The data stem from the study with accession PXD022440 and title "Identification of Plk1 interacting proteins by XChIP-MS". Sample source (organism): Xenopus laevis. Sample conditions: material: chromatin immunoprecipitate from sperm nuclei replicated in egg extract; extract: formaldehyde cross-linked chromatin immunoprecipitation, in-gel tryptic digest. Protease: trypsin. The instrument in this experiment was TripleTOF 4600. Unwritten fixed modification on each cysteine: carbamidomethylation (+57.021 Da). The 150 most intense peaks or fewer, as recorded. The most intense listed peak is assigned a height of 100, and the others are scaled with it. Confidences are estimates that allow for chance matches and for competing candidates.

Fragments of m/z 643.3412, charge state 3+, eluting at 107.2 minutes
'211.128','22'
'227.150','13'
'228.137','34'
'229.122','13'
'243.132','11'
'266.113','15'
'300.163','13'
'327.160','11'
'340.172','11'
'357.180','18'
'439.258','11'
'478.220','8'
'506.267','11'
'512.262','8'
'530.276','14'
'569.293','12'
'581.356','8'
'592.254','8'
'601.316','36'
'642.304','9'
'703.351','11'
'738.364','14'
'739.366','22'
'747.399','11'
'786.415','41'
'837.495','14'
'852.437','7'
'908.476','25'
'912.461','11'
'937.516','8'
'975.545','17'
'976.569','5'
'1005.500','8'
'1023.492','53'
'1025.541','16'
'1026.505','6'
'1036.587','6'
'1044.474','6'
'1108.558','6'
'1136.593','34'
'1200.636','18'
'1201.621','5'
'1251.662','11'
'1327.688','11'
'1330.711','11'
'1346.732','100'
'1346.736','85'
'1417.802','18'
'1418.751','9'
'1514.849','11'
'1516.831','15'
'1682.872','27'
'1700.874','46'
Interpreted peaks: 228.137 b2; 229.122 internal-ID; 357.180 b3; 439.258 internal-PIID; 512.262 y9++; 530.276 y4; 738.364 y6; 786.415 y15++; 908.476 y8; 1005.500 y9-H2O; 1023.492 y9; 1136.593 y10; 1327.688 b13; 1346.732 y12; 1682.872 y16-H2O; 1700.874 y16
Best hit: NLEGPAPIIDAVHAGYYK
Probability: 90%
Modified residues: none
Elemental formula: C89H134N22O26
Monoisotopic mass: 1926.9840 Da
Mass error: +9.2 ppm
Share of listed intensity explained: 47%
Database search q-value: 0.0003
Order taken from the database: N1-L2, G4-A6, P7-I8, A11-V12, G15-K18